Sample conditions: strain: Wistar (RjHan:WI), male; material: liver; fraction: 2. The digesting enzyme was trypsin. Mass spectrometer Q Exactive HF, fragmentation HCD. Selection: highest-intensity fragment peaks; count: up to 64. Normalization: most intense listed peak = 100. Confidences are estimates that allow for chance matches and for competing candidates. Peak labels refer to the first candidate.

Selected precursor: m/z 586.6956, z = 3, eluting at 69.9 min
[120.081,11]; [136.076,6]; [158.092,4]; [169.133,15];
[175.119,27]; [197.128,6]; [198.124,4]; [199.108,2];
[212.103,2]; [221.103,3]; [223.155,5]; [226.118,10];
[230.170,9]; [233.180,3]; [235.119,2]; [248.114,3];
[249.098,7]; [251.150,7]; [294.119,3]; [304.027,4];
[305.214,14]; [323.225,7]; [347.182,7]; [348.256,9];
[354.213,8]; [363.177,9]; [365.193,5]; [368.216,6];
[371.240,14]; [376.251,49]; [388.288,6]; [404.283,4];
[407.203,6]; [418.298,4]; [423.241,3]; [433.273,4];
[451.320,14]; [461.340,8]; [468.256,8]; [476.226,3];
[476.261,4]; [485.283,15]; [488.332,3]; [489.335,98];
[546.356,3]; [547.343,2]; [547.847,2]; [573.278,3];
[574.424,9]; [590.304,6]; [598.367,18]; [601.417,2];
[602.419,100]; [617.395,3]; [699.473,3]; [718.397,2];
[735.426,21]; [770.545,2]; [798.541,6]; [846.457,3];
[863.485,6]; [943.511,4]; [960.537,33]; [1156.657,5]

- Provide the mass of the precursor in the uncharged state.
  The value is 1757.065 Da, the product of (m/z − 1.00728) and 3.

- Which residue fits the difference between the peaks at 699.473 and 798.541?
  gap=99.068; residue=valine (V); residue mass=99.068

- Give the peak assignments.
  175.12 (y1) | 371.24 (y3) | 485.28 (y4) | 598.37 (y5) | 735.43 (y6) | 368.22 (y6(2+)) | 863.49 (y7) | 960.54 (y8) | 1156.66 (y10) | 376.25 (b1) | 489.34 (b2) | 602.42 (b3) | 699.47 (b4) | 798.54 (b5) | 158.09 (y1-NH3) | 354.21 (y3-NH3) | 468.26 (y4-NH3) | 718.40 (y6-NH3) | 846.46 (y7-NH3) | 943.51 (y8-NH3) | 348.26 (a1) | 461.34 (a2) | 574.42 (a3) | 770.55 (a5) | 169.13 (int(PV-CO)) | 197.13 (int(PV)) | 198.12 (int(PQ-CO)) | 212.10 (int(NP)) | 223.16 (int(HL-CO)) | 226.12 (int(PQ)) | 251.15 (int(HL)) | 363.18 (int(PQH)) | 365.19 (int(HLN)) | 476.26 (int(PQHL)) | 590.30 (int(PQHLN)) | 305.21 (tag ion)

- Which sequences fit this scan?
  [TMTpro]-ALLPVPQHLNPVR
How sure: 0.99

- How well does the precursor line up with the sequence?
  Calculated m/z 586.6952 implies an error of +0.7 ppm.

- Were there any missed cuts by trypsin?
  Zero.